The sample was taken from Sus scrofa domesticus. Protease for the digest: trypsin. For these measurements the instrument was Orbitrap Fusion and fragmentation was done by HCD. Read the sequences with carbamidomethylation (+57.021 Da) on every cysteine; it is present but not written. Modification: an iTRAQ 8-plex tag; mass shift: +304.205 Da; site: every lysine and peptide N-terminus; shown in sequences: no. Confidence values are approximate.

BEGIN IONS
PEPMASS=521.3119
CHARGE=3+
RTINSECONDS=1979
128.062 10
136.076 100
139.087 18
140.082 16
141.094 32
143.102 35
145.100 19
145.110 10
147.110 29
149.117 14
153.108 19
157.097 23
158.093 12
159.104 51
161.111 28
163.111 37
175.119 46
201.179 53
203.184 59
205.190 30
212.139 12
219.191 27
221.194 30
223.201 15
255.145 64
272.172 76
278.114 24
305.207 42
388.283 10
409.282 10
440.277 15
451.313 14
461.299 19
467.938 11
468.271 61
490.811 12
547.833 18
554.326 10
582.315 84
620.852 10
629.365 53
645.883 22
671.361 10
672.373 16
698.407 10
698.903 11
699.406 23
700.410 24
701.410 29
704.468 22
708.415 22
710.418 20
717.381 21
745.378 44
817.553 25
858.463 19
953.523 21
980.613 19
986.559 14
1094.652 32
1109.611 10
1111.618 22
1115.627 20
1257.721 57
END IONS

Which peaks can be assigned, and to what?
y1 +R (175.119); y2 +P (272.172); y3 +K (704.468); y4 +L (817.553); y4++ (409.282); y5 +Y (980.613); y5++ (490.811); y6 +N (1094.652); y6++ (547.833); b1 +Y (468.271); b2 +N (582.315); b3 +Y (745.378); b4 +L (858.463); b5++ +K (645.883); y1-NH3 (158.093); y2-NH3 (255.145); a1 (440.277); a2 (554.326); a3 (717.381); int NY (278.114); immonium Y (136.076)

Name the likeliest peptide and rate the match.
YNYLKPR (99%)

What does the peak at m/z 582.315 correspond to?
The annotation at m/z 582.315 is b2, which stands for the first 2 residues (YN), charge 1+.